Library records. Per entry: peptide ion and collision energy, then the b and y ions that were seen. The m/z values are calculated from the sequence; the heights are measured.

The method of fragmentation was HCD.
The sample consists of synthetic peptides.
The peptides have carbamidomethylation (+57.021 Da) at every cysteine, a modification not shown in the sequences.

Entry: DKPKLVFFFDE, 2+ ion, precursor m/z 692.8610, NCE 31
148.0604 420 y1
244.1292 310 b2
263.0874 999 y2
341.1819 20 b3
410.1558 440 y3
414.7525 50 b7++
469.2769 70 b4
488.2867 110 b8++
557.2242 160 y4
561.8209 100 b9++
571.3000 50 y9++
582.3610 110 b5
619.3344 200 b10++
635.3475 30 y10++
681.4294 270 b6
704.2926 90 y5
803.3610 20 y6
828.4978 390 b7
975.5662 569 b8
1044.5400 20 y8
1122.6346 300 b9
1141.5928 480 y9
1237.6616 110 b10

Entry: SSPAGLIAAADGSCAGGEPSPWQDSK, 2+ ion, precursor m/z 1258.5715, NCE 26
234.1448 70 y2
349.1718 30 y3
477.2303 70 y4
513.2667 90 b6
626.3508 70 b7
697.3879 80 b8
760.3624 220 y6
768.4250 70 b9
839.4622 80 b10
944.4472 390 y8
954.4891 30 b11
1011.5106 20 b12
1073.4899 30 y9
1130.5112 60 y10
1171.5396 250 y24++
1187.5327 100 y11
1258.5698 999 y12
1418.6005 60 y13
1562.6541 110 y15
1572.6959 80 b18
1677.6809 110 y16
1819.7551 120 y18
1890.7922 110 y19

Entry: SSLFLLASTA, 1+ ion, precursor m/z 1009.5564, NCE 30
191.1026 60 y2
278.1347 70 y3
288.1554 689 b3
435.2238 999 b4
462.2558 100 y5
548.3079 969 b5
661.3920 350 b6
732.4291 170 b7

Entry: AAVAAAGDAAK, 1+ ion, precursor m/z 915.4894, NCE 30
242.1499 749 b3
289.1870 350 y3
313.1870 859 b4
384.2242 819 b5
455.2613 609 b6
461.2354 999 y5
532.2725 999 y6
603.3097 589 y7
627.3097 539 b8
674.3468 769 y8
698.3468 739 b9

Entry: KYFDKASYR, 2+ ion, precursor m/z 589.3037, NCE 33
175.1190 100 y1
292.1656 78 b2
312.6768 33 y5++
338.1823 22 y2
425.2143 67 y3
439.2340 44 b3
443.7245 133 y7++
496.2514 222 y4
525.2562 200 y8++
554.2609 78 b4
624.3464 544 y5
682.3559 33 b5
739.3734 389 y6
886.4418 999 y7
1003.4883 22 b8
1049.5051 744 y8

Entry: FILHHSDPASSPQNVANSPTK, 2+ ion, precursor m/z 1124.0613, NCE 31
147.1128 51 y1
248.1605 26 y2
261.1598 102 b2
345.2133 487 y3
432.2453 256 y4
511.3027 410 b4
546.2882 205 y5
617.3253 384 y6
648.3616 333 b5
709.3466 51 b13++
716.3937 102 y7
735.3937 179 b6
766.3680 51 b14++
815.9023 77 b15++
830.4366 77 y8
850.4206 871 b7
851.4208 307 b16++
868.9136 282 y17++
908.4423 26 b17++
937.4430 333 y18++
947.4734 26 b8
951.9583 51 b18++
993.9850 179 y19++
1018.5105 128 b9
1055.5480 384 y10
1105.5425 77 b10
1142.5801 154 y11
1192.5746 128 b11
1229.6121 102 y12
1300.6492 51 y13
1397.7019 999 y14
1417.6859 51 b13
1512.7289 154 y15
1531.7288 51 b14
1599.7609 282 y16
1630.7972 128 b15
1701.8344 102 b16
1736.8198 256 y17
1815.8773 77 b17
1902.9093 51 b18

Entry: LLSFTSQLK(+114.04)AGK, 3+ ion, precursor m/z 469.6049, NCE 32
147.1128 130 y1
204.1343 350 y2
227.1754 420 b2
259.1583 20 y4++
275.1714 749 y3
314.2074 50 b3
315.7003 30 y5++
379.7296 30 y6++
423.2456 60 y7++
461.2758 20 b4
473.7694 110 y8++
517.3093 999 y4
547.3036 60 y9++
562.3235 50 b5
590.8196 60 y10++
630.3933 729 y5
649.3555 20 b6
758.4519 240 y6
777.4141 20 b7
845.4839 589 y7
890.4982 30 b8
946.5316 599 y8
1093.6000 40 y9
1180.6321 30 y10